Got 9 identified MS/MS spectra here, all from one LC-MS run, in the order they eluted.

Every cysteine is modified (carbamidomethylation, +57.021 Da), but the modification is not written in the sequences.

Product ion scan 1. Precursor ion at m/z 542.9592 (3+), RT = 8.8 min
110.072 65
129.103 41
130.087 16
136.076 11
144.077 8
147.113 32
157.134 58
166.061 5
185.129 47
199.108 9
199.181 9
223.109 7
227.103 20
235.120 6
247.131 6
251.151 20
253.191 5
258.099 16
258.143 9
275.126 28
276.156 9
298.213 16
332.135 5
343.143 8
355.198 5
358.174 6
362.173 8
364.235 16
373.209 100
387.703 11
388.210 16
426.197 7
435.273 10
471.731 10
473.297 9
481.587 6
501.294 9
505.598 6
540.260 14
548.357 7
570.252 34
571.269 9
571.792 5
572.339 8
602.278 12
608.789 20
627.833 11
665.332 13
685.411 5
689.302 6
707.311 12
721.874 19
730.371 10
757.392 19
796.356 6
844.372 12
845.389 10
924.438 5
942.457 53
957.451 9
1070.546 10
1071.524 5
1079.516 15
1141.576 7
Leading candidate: LAIIHHPDKGGDPEK, probability 0.99
Mods: none; Calculated mass: 1625.8526 Da; Precursor mass error: +2.0 ppm; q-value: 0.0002; Order taken from the database: P7-D8, G10-D12
Fragment annotation:
m/z 110.07: H immonium
m/z 129.10: y1-H2O
m/z 130.09: y1-NH3
m/z 147.11: y1
m/z 157.13: a2
m/z 185.13: b2
m/z 199.11: internal PE-CO
m/z 227.10: internal PE
m/z 235.12: internal HP
m/z 247.13: internal HH-CO
m/z 251.15: internal IH
m/z 258.14: y2-H2O
m/z 275.13: internal HH
m/z 276.16: y2
m/z 298.21: b3
m/z 355.20: y3-H2O
m/z 358.17: internal DKGG
m/z 364.24: internal IIH
m/z 373.21: y3
m/z 388.21: internal IHH
m/z 435.27: internal AIIH
m/z 471.73: y9 2+
m/z 481.59: y13 3+
m/z 501.29: internal IIHH
m/z 540.26: y10 2+
m/z 548.36: b5
m/z 570.25: internal PDKGGD
m/z 602.28: y6
m/z 608.79: y11 2+
m/z 627.83: b12 2+
m/z 665.33: y12 2+
m/z 685.41: b6
m/z 721.87: y13 2+
m/z 730.37: y7
m/z 757.39: y14 2+
m/z 924.44: y9-H2O
m/z 942.46: y9
m/z 1079.52: y10

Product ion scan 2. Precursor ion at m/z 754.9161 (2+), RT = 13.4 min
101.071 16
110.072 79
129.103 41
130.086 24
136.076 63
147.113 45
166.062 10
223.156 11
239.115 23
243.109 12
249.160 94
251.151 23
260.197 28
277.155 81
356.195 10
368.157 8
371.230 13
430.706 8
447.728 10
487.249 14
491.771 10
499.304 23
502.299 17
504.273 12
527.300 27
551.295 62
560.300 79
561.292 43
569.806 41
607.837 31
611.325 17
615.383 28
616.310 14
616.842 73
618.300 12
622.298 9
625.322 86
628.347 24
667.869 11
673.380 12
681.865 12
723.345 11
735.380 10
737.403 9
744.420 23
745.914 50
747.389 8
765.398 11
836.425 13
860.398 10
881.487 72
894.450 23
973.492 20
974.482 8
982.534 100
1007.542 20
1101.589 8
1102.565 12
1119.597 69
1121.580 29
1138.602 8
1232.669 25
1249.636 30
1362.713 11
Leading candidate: YIIHTHELNQIK, probability 0.99
Mods: none; Calculated mass: 1507.8147 Da; Precursor mass error: +1.9 ppm; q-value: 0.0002; Order taken from the database: none
Fragment annotation:
m/z 101.07: Q immonium
m/z 110.07: H immonium
m/z 129.10: y1-H2O
m/z 130.09: y1-NH3
m/z 136.08: Y immonium
m/z 147.11: y1
m/z 223.16: internal IH-CO
m/z 239.12: internal HT
m/z 243.11: internal NQ
m/z 249.16: a2
m/z 251.15: internal IH
m/z 260.20: y2
m/z 277.16: b2
m/z 356.20: internal LNQ
m/z 368.16: internal THE
m/z 371.23: y3-NH3
m/z 447.73: b7 2+
m/z 491.77: y8 2+
m/z 499.30: a4
m/z 502.30: y4
m/z 504.27: b8 2+
m/z 527.30: b4
m/z 551.30: y9-H2O 2+
m/z 560.30: y9 2+
m/z 561.29: b9 2+
m/z 607.84: y10-H2O 2+
m/z 615.38: y5
m/z 616.31: b10-H2O 2+
m/z 616.84: y10 2+
m/z 625.32: b10 2+
m/z 628.35: b5
m/z 673.38: y11 2+
m/z 681.87: b11 2+
m/z 744.42: y6
m/z 745.91: parent-H2O 2+
m/z 747.39: b6-H2O
m/z 765.40: b6
m/z 881.49: y7
m/z 894.45: b7
m/z 982.53: y8
m/z 1007.54: b8
m/z 1101.59: y9-H2O
m/z 1102.57: y9-NH3
m/z 1119.60: y9
m/z 1121.58: b9
m/z 1232.67: y10
m/z 1249.64: b10
m/z 1362.71: b11

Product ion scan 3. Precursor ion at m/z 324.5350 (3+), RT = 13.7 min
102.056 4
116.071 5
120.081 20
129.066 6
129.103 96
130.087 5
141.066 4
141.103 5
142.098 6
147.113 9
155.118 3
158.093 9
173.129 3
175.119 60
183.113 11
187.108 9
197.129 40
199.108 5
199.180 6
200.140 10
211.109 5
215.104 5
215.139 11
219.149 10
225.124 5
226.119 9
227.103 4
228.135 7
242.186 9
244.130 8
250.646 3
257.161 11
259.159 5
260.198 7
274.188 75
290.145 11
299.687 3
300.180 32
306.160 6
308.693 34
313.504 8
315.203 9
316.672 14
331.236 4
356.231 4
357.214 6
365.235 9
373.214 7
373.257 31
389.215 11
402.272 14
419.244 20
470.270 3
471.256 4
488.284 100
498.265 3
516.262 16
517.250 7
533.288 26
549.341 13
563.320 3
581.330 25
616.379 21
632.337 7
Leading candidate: ELIKDVVR, probability 0.99
Mods: none; Calculated mass: 970.5811 Da; Precursor mass error: +2.1 ppm; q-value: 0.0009; Order taken from the database: E1-L2
Fragment annotation:
m/z 102.06: a1
m/z 158.09: y1-NH3
m/z 175.12: y1
m/z 187.11: internal DV-CO
m/z 215.10: internal DV
m/z 215.14: a2
m/z 225.12: b2-H2O
m/z 242.19: internal IK
m/z 244.13: internal KD
m/z 257.16: y2-NH3
m/z 274.19: y2
m/z 299.69: y5-H2O 2+
m/z 308.69: y5 2+
m/z 356.23: y3-NH3
m/z 357.21: internal IKD
m/z 365.24: y6 2+
m/z 373.26: y3
m/z 470.27: y4-H2O
m/z 471.26: y4-NH3
m/z 488.28: y4
m/z 581.33: b5-H2O
m/z 616.38: y5

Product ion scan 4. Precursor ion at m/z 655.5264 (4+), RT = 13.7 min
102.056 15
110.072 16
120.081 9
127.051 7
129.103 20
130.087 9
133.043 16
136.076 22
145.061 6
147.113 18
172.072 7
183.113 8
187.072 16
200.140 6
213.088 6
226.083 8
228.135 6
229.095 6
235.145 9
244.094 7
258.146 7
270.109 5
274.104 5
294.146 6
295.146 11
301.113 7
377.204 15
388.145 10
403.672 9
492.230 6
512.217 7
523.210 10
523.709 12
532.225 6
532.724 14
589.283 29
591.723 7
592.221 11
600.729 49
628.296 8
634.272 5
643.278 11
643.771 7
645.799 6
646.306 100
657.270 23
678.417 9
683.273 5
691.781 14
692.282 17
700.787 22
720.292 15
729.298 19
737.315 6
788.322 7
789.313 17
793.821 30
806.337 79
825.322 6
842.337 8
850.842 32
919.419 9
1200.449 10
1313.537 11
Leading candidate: GNGFSHHSCTDISGENLCGPDTEK, probability 0.99
Mods: only the fixed ones; Calculated mass: 2618.0762 Da; Precursor mass error: +0.1 ppm; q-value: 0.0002; Order taken from the database: G1-N2, F4-H7, S8-D11, T22-E23
Fragment annotation:
m/z 102.06: E immonium
m/z 110.07: H immonium
m/z 120.08: F immonium
m/z 127.05: internal SG-H2O
m/z 129.10: y1-H2O
m/z 130.09: y1-NH3
m/z 133.04: C(cam) immonium
m/z 145.06: internal SG
m/z 147.11: y1
m/z 172.07: b2
m/z 187.07: internal GE
m/z 200.14: internal NL-CO
m/z 213.09: internal PD
m/z 226.08: internal EN-H2O
m/z 228.14: internal NL
m/z 229.10: b3
m/z 244.09: internal EN
m/z 258.15: y2-H2O
m/z 270.11: internal GPD
m/z 274.10: internal SGE
m/z 295.15: y5 2+
m/z 301.11: internal GEN
m/z 377.20: y3
m/z 388.15: internal SGEN
m/z 403.67: y7 2+
m/z 492.23: y4
m/z 589.28: y5
m/z 591.72: b11-H2O 2+
m/z 592.22: b11-NH3 2+
m/z 600.73: b11 2+
m/z 628.30: y6-H2O
m/z 646.31: y6
m/z 657.27: b12 2+
m/z 691.78: b13-H2O 2+
m/z 692.28: b13-H2O 2+ M+1
m/z 700.79: b13 2+
m/z 720.29: b7-NH3
m/z 729.30: b14 2+
m/z 737.32: b7
m/z 788.32: y7-H2O
m/z 789.31: y7-NH3
m/z 793.82: b15 2+
m/z 806.34: y7
m/z 850.84: b16 2+
m/z 919.42: y8
m/z 1200.45: b11
m/z 1313.54: b12

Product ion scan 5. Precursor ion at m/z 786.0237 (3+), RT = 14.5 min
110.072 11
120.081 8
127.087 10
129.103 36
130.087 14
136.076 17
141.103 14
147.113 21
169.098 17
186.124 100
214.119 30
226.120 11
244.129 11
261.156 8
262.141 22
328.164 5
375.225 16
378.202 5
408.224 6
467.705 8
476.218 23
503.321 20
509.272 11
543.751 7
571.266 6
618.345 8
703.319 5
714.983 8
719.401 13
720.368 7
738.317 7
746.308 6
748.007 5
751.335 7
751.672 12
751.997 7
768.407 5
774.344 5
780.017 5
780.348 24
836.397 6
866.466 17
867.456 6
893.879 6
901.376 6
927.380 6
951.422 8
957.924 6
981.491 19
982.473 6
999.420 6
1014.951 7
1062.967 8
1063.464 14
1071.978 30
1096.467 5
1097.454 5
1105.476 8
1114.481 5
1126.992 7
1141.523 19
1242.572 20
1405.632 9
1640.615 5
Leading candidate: NVNNKEHDYTCDFTDKLDK, probability 0.99
Mods: only the fixed ones; Calculated mass: 2355.0437 Da; Precursor mass error: +2.3 ppm; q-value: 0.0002; Order taken from the database: E6-H7
Fragment annotation:
m/z 110.07: H immonium
m/z 120.08: F immonium
m/z 129.10: y1-H2O
m/z 130.09: y1-NH3
m/z 136.08: Y immonium
m/z 147.11: y1
m/z 186.12: a2
m/z 214.12: b2
m/z 244.13: y2-H2O
m/z 262.14: y2
m/z 328.16: b3
m/z 375.23: y3
m/z 467.71: b8-NH3 2+
m/z 476.22: b8 2+
m/z 503.32: y4
m/z 571.27: y9 2+
m/z 618.35: y5
m/z 703.32: y11 2+
m/z 714.98: y17 3+
m/z 719.40: y6
m/z 748.01: y18 3+
m/z 780.02: parent-H2O 3+
m/z 780.35: parent-NH3 3+
m/z 836.40: b7
m/z 866.47: y7
m/z 893.88: y14 2+
m/z 927.38: b15 2+
m/z 951.42: b8
m/z 957.92: y15 2+
m/z 981.49: y8
m/z 1014.95: y16 2+
m/z 1062.97: y17-H2O 2+
m/z 1063.46: y17-NH3 2+
m/z 1071.98: y17 2+
m/z 1096.47: b9-H2O
m/z 1097.45: b9-NH3
m/z 1105.48: b18 2+
m/z 1114.48: b9
m/z 1141.52: y9
m/z 1242.57: y10
m/z 1405.63: y11

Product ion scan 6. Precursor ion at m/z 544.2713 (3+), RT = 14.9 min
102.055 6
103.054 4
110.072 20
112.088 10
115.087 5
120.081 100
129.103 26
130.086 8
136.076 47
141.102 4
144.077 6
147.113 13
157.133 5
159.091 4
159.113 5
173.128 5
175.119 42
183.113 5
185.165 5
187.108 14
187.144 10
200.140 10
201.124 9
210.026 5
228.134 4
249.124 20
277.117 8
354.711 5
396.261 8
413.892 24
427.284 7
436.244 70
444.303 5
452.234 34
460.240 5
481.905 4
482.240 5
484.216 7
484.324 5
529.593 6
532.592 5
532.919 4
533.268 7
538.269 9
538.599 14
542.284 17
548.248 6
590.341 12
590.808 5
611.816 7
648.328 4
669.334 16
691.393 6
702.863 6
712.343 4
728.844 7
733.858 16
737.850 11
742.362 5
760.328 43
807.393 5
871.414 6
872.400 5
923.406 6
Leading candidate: FEDRPDYTYLRR, probability 0.99
Mods: none; Calculated mass: 1629.7900 Da; Precursor mass error: +1.3 ppm; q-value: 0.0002; Order taken from the database: P5-D6, T8-Y9, L10-R11
Fragment annotation:
m/z 102.06: E immonium
m/z 112.09: R-NH3 immonium
m/z 120.08: F immonium
m/z 136.08: Y immonium
m/z 175.12: y1
m/z 249.12: a2
m/z 277.12: b2
m/z 354.71: y5 2+
m/z 413.89: y9 3+
m/z 427.28: y3-NH3
m/z 436.24: y6 2+
m/z 444.30: y3
m/z 452.23: y10 3+
m/z 484.22: internal DRPD
m/z 533.27: y8-H2O 2+
m/z 538.27: parent-H2O 3+
m/z 538.60: parent-NH3 3+
m/z 542.28: y8 2+
m/z 548.25: b4
m/z 590.34: y4-NH3
m/z 611.82: y9-NH3 2+
m/z 669.33: y10-NH3 2+
m/z 691.39: y5-NH3
m/z 728.84: b11 2+
m/z 733.86: y11-NH3 2+
m/z 742.36: y11 2+
m/z 760.33: b6
m/z 923.41: b7

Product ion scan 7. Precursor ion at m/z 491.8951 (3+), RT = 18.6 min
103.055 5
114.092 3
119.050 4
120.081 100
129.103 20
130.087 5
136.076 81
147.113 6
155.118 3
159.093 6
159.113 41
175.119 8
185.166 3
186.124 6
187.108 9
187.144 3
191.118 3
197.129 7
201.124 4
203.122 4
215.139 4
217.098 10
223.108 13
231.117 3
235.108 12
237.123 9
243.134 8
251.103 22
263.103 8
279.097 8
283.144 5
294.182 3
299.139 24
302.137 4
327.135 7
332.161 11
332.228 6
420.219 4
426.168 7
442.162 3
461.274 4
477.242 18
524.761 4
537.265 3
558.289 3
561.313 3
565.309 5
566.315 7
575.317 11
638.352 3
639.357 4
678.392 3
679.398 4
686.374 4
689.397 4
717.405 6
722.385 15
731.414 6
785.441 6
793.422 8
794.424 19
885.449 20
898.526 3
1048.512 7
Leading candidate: FDYYYFNEGKK, probability 0.99
Mods: none; Calculated mass: 1472.6612 Da; Precursor mass error: +1.5 ppm; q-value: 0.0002; Order taken from the database: F1-D2, G9-K10
Fragment annotation:
m/z 120.08: F immonium
m/z 129.10: y1-H2O
m/z 130.09: y1-NH3
m/z 136.08: Y immonium
m/z 147.11: y1
m/z 186.12: internal GK
m/z 235.11: a2
m/z 251.10: internal DY-CO
m/z 263.10: b2
m/z 279.10: internal DY
m/z 299.14: internal YY-CO
m/z 327.14: internal YY
m/z 332.23: y3
m/z 426.17: b3
m/z 442.16: internal DYY
m/z 461.27: y4
m/z 524.76: y8 2+
m/z 558.29: y5-NH3
m/z 575.32: y5
m/z 722.39: y6
m/z 885.45: y7
m/z 1048.51: y8
Another precursor seems to contribute: SKIDEIVLVGGSTR (3+), giving y1 175.12, y4 420.22, y5 477.24, b6 686.37, y7 689.40, b7 785.44, b8 898.53

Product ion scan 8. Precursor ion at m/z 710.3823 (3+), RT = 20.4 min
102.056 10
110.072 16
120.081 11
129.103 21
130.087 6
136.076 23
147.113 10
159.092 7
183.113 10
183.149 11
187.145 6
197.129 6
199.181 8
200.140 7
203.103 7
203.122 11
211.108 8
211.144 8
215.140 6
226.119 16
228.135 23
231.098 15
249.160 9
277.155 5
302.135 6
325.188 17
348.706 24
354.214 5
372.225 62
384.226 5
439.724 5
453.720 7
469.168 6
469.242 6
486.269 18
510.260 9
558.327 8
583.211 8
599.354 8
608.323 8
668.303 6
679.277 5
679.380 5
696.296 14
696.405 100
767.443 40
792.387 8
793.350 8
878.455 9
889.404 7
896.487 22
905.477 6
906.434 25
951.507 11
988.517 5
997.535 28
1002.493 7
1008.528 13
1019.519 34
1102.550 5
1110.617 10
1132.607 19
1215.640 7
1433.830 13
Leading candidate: INSDEHPILLTEAPLNPQK, probability 0.99
Mods: none; Calculated mass: 2128.1164 Da; Precursor mass error: +4.1 ppm; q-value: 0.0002; Order taken from the database: S3-H6, P17-Q18
Fragment annotation:
m/z 102.06: E immonium
m/z 110.07: H immonium
m/z 129.10: y1-H2O
m/z 130.09: y1-NH3
m/z 147.11: y1
m/z 183.15: internal PI-CO
m/z 187.15: internal LT-CO
m/z 197.13: internal LT-H2O
m/z 200.14: a2
m/z 203.10: internal TE-CO
m/z 211.11: b2-NH3
m/z 211.14: internal PI
m/z 215.14: internal LT
m/z 226.12: internal PQ
m/z 228.14: b2
m/z 231.10: internal TE
m/z 302.14: internal TEA
m/z 325.19: internal PLN
m/z 348.71: y6 2+
m/z 354.21: y3-H2O
m/z 372.23: y3
m/z 384.23: y7 2+
m/z 453.72: b8 2+
m/z 469.17: internal SDEH
m/z 469.24: y4-NH3
m/z 486.27: y4
m/z 510.26: b9 2+
m/z 599.35: y5
m/z 608.32: b11-H2O 2+
m/z 668.30: a6
m/z 679.28: b6-NH3
m/z 679.38: y6-NH3
m/z 696.30: b6
m/z 696.41: y6
m/z 767.44: y7
m/z 793.35: b7
m/z 889.40: b8-NH3
m/z 896.49: y8
m/z 906.43: b8
m/z 951.51: y17 2+
m/z 997.54: y9
m/z 1002.49: b9-NH3
m/z 1008.53: y18 2+
m/z 1019.52: b9
m/z 1110.62: y10
m/z 1132.61: b10
m/z 1215.64: b11-H2O
m/z 1433.83: y13

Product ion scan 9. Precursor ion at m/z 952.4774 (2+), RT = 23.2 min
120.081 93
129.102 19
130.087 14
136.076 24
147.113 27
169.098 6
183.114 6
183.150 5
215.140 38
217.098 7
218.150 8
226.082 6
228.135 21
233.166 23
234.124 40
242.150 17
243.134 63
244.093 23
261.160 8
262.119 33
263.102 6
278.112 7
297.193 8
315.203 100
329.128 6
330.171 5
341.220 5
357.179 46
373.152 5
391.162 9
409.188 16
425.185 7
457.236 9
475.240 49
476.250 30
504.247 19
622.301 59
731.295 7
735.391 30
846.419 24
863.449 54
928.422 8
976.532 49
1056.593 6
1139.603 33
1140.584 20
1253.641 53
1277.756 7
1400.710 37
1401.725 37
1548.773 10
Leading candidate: IENFFNYIQIFCPAK, probability 0.99
Mods: only the fixed ones; Calculated mass: 1902.9338 Da; Precursor mass error: +3.4 ppm; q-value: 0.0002; Order taken from the database: I1-E2
Fragment annotation:
m/z 120.08: F immonium
m/z 129.10: y1-H2O
m/z 130.09: y1-NH3
m/z 136.08: Y immonium
m/z 147.11: y1
m/z 169.10: internal PA
m/z 215.14: a2
m/z 218.15: y2
m/z 226.08: internal EN-H2O
m/z 233.17: internal IF-CO
m/z 234.12: internal NF-CO
m/z 242.15: internal IQ
m/z 243.13: b2
m/z 244.09: internal EN
m/z 261.16: internal IF
m/z 262.12: internal NF
m/z 278.11: internal NY
m/z 297.19: y3-H2O
m/z 315.20: y3
m/z 329.13: internal CPA
m/z 357.18: b3
m/z 373.15: internal ENF-H2O
m/z 391.16: internal ENF
m/z 409.19: internal NFF
m/z 425.19: internal FNY
m/z 475.24: y4
m/z 476.25: a4
m/z 504.25: b4
m/z 622.30: y5
m/z 735.39: y6
m/z 846.42: y7-NH3
m/z 863.45: y7
m/z 928.42: b7
m/z 976.53: y8
m/z 1139.60: y9
m/z 1253.64: y10
m/z 1400.71: y11
m/z 1401.73: y11 M+1

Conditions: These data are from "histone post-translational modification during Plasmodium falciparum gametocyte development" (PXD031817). The sample is from Plasmodium falciparum 3D7. Experimental condition: strain: 3D7; material: gametocytes; extract: acid-extracted histones, in-gel digest. Proteolytic enzyme: trypsin. The mass spectrometer used for acquisition was Q Exactive Plus.